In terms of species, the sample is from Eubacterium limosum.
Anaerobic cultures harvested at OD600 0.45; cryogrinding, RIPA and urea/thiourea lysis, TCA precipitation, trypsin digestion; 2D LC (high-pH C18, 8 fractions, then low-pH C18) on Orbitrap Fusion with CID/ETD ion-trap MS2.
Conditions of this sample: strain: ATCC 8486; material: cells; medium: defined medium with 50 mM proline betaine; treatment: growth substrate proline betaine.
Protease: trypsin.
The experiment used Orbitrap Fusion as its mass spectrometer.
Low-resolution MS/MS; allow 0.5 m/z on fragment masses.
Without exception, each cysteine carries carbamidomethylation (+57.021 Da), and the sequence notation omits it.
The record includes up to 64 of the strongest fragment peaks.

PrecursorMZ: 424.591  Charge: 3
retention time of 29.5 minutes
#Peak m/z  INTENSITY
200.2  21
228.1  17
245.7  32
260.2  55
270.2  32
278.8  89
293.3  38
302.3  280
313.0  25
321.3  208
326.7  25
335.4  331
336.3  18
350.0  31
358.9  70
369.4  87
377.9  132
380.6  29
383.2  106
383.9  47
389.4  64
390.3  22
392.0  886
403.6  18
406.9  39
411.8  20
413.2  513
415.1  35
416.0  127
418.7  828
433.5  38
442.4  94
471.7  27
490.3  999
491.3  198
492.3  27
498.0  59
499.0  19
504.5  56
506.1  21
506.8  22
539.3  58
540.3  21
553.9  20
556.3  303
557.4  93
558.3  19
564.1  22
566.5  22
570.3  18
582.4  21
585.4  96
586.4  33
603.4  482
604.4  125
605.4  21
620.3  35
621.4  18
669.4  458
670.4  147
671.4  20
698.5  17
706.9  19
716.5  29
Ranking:
#1 DKVVNILTELK, probability 0.99
Modified residues: none
Intensity explained: 73%
Stretches of unproven order: D1-V4, L10-K11
Matched peaks:
ion	m/z
y2	260.2
b5++	278.8
y5++	302.3
b6++	335.4
y6++	358.9
y3	389.4
y3 isotope	390.3
b7++	392.0
y7++	416.0
precursor-H2O+++	418.7
b4 or b8++	442.4
y4	490.3
y4 isotope	491.3
b5	556.3
b5 isotope	557.4
y5-H2O	585.4
y5	603.4
y5 isotope	604.4
b6	669.4
b6 isotope	670.4
y6	716.5